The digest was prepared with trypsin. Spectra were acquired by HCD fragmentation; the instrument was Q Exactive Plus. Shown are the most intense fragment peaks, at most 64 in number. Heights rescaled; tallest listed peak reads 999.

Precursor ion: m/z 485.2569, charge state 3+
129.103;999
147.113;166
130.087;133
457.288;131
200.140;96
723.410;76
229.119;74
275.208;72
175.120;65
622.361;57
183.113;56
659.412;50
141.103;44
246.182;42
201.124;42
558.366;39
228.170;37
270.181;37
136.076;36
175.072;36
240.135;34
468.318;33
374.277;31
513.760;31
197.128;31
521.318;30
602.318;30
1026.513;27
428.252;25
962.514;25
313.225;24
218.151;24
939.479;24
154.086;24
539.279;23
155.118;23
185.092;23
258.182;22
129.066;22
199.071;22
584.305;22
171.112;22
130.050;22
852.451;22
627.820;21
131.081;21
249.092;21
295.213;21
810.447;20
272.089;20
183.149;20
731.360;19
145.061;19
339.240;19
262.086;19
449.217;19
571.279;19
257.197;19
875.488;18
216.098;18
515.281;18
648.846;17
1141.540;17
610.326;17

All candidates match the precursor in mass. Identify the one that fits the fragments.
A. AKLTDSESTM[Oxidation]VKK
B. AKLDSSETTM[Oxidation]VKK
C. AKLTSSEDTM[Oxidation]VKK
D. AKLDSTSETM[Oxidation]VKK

Answer: B
Per candidate, the matched b and y ions number 10 for A, 19 for B, 10 for C and 15 for D.

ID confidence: 99%
Interpreted peaks:
129.103  y1-H2O
130.087  y1-NH3
147.113  y1
183.113  b2-NH3
200.140  b2
257.197  y2-H2O
258.182  y2-NH3
275.208  y2
295.213  b3-H2O
313.225  b3
374.277  y3
428.252  b4
513.760  y9^2
515.281  b5
521.318  y4
539.279  y10-CH4SO^2
558.366  y5-CH4SO
571.279  y10^2
584.305  b6-H2O
602.318  b6
622.361  y5
627.820  y11^2
659.412  y6-CH4SO
723.410  y6
731.360  b7
852.451  y7
875.488  y8-CH4SO
939.479  y8
962.514  y9-CH4SO
1026.513  y9
1141.540  y10